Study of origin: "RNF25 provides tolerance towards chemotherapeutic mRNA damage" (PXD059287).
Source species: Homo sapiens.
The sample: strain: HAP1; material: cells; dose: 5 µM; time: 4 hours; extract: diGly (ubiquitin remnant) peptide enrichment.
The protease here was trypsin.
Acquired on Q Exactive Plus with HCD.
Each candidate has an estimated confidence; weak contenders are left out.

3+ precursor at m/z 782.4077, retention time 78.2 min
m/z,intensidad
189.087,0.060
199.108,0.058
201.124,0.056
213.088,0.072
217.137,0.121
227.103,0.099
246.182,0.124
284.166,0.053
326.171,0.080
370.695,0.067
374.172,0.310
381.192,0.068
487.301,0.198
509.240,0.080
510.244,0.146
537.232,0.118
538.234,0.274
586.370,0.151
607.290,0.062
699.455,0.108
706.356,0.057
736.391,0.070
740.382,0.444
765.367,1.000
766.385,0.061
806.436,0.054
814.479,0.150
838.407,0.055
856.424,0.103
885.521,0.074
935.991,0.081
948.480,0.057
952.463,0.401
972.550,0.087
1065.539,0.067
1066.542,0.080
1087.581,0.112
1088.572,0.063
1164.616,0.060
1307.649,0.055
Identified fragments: 740.38 y6, 370.70 y6++, 952.46 y8 +PD, 1065.54 y9 +L, 1164.62 y10 +V, 189.09 b2 +TS, 856.42 b8, 199.11 y3-H2O++, 736.39 y13-H2O++, 838.41 b8-H2O, 326.17 internal-PEV, 381.19 internal-PPW, 607.29 internal-PPWPE, 706.36 internal-PPWPEV, 1066.54 y9 13C
Top candidate: TSLSSPPWPEVVLPDPVEETR[+10.0083], fairly confident
Chemical formula: C99[13C]6H163N21[15N]4O35
Bond coverage: 6 of 20
Species: Homo sapiens
Neutral mass: 2344.201 Da